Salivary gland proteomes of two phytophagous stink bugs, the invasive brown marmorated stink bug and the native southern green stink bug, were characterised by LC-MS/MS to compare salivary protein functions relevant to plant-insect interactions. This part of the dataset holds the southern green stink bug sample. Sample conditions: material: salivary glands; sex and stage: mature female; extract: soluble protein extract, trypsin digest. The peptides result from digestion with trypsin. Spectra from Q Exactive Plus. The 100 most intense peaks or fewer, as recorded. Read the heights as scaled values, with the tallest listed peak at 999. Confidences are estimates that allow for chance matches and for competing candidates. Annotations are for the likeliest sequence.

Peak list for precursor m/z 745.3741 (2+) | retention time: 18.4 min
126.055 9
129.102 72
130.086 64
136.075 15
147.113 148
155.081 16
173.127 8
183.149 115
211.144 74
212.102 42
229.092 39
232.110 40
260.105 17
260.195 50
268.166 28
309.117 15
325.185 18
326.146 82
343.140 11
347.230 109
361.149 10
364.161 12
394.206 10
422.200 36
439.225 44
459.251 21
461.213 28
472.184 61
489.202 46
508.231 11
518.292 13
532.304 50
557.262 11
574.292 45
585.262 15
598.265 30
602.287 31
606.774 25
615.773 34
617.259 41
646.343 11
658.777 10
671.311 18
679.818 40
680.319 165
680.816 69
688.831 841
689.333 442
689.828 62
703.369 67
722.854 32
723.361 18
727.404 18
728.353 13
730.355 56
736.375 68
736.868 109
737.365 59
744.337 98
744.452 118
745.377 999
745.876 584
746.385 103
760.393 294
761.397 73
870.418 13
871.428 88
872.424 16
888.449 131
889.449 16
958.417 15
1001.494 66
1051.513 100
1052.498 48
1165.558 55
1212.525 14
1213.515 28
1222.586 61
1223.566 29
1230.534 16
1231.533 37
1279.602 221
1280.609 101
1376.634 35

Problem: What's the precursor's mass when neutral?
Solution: By the relation M = (m/z − 1.00728) × 2, M is 1488.734 Da.

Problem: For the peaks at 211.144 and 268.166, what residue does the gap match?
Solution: A difference of 57.022 is observed; it matches glycine (G), residue mass 57.021.

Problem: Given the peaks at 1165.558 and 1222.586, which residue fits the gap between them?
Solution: The gap equals 57.028 and corresponds to glycine (G), which has a residue mass of 57.021.

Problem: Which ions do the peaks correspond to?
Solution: y1-H2O (129.10); y1-NH3 (130.09); Imm-Y (136.08); y1 (147.11); int. PG (155.08); a2 (183.15); b2 (211.14); int. PGG (212.10); int. GGN (229.09); y2 (260.20); b3 (268.17); b4 (325.19); int. PGGN (326.15); y3 (347.23); b5-NH3 (422.20); b5 (439.23); y5 (532.30); b6-NH3 (585.26); b6 (602.29); y6 (646.34); y14-H2O 2+ (679.82); y14-NH3 2+ (680.32); y14-NH3 2+ isotope (680.82); y14 2+ (688.83); y14 2+ isotope (689.33); y14 2+ 2nd isotope (689.83); y7 (703.37); b7 (730.36); precursor-H2O 2+ (736.38); precursor-NH3 2+ (736.87); precursor-NH3 2+ isotope (737.37); y8 (760.39); y8 isotope (761.40); y9-NH3 (871.43); y9-NH3 isotope (872.42); y9 (888.45); y9 isotope (889.45); b10 (958.42); y10 (1051.51); y11 (1165.56); b13-H2O (1212.53); b13-NH3 (1213.52); y12 (1222.59); b13 (1230.53); y13 (1279.60); y13 isotope (1280.61); y14 (1376.63)

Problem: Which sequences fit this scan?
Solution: LPGGNYQGGNGQSIK
Confidence in the match: high

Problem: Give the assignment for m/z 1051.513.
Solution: m/z 1051.513 is labelled y10, which refers to the last 10 residues (YQGGNGQSIK), charge 1+.

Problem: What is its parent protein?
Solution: Phosphatidylinositol diacylglycerol-lyase (NEZAVI_LOCUS3203, A0A9P0E645), residues 113 to 127.